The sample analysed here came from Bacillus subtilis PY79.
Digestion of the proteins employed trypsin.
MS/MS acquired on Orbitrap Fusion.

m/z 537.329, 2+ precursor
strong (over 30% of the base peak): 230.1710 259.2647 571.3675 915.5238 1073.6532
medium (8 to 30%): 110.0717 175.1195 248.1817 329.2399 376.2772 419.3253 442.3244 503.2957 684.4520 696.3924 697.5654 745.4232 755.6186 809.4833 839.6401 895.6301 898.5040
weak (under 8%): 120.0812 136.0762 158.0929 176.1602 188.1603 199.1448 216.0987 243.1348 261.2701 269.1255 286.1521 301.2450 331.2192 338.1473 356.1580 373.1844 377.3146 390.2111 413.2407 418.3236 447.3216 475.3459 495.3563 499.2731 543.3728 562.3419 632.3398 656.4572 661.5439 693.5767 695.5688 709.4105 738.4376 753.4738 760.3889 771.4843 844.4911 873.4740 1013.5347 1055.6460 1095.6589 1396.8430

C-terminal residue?
Arginine, symbol R.

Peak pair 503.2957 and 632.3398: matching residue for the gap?
Measured gap 129.0441 versus residue mass 129.0426: a match to glutamate (E).

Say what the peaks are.
y1 at 175.12 | y3 at 390.21 | y4 at 503.30 | y5 at 632.34 | y6 at 745.42 | b1 at 329.24 | b2 at 442.32 | b3 at 571.37 | b4 at 684.45 | b5 at 771.48 | y1-NH3 at 158.09 | y2-NH3 at 286.15 | y3-NH3 at 373.18 | b5-H2O at 753.47 | a1 at 301.25 | a3 at 543.37 | a4 at 656.46 | precursor at 1073.65 | whole tag at 230.17

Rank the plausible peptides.
- [TMT6plex]-VLEISQR (99%)